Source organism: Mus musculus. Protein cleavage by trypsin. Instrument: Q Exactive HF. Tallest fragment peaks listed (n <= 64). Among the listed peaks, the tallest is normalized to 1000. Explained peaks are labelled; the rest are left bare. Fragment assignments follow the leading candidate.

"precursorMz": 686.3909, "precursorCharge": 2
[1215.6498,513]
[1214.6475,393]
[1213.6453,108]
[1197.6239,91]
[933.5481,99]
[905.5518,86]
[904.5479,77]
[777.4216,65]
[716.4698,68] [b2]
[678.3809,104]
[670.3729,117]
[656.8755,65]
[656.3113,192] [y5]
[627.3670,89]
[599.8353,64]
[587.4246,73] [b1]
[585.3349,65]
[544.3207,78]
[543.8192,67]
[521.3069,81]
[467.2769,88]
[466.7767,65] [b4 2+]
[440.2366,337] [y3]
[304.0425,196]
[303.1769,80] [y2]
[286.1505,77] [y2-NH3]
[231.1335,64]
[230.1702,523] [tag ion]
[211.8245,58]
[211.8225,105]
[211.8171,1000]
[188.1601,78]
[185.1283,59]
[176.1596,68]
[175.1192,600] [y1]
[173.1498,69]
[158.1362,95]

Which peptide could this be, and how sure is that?
* (+229.16)-K(+229.16)ESEHQR | 0.95

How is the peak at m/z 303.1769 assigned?
m/z 303.1769 is labelled y2, which refers to the last 2 residues (QR), charge 1+.

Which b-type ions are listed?
b1, b2 and b4.

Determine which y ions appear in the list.
y1, y2, y3 and y5.